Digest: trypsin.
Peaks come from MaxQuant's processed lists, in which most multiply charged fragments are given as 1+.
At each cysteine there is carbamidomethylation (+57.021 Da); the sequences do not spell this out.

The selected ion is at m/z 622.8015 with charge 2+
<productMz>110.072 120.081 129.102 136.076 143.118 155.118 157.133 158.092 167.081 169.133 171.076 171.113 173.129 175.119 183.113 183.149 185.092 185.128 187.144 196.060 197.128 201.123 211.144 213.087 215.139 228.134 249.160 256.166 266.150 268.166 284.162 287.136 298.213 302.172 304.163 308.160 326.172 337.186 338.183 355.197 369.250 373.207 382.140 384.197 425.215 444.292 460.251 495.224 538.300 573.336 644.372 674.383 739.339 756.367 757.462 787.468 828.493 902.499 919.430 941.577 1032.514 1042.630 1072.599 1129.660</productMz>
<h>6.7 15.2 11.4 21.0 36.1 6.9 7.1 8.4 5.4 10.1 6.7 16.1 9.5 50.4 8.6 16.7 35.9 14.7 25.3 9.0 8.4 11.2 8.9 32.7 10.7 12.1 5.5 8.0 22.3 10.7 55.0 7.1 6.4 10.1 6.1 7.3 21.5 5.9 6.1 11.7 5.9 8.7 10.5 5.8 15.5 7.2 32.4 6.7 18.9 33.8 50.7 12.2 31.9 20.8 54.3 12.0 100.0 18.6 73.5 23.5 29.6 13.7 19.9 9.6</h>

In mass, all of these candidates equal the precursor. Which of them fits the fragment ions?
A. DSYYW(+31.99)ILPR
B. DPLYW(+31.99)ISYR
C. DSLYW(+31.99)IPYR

DPLYW(+31.99)ISYR, labeled B. How many b and y ions does each candidate match? 1 for A, 9 for B and 2 for C.

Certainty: highly likely, 90%
Fragment ions: 175.119 is y1 +R, 338.183 is y2 +Y, 425.215 is y3 +S, 538.300 is y4 +I, 756.367 is y5 +W(+31.99), 919.430 is y6 +Y, 1032.514 is y7 +L, 213.087 is b2 +DP, 326.172 is b3 +L, 158.092 is y1-NH3, 739.339 is y5-NH3, 308.160 is b3-H2O, 185.092 is a2, 495.224 is internal LYW(+31.99), 136.076 is Y immonium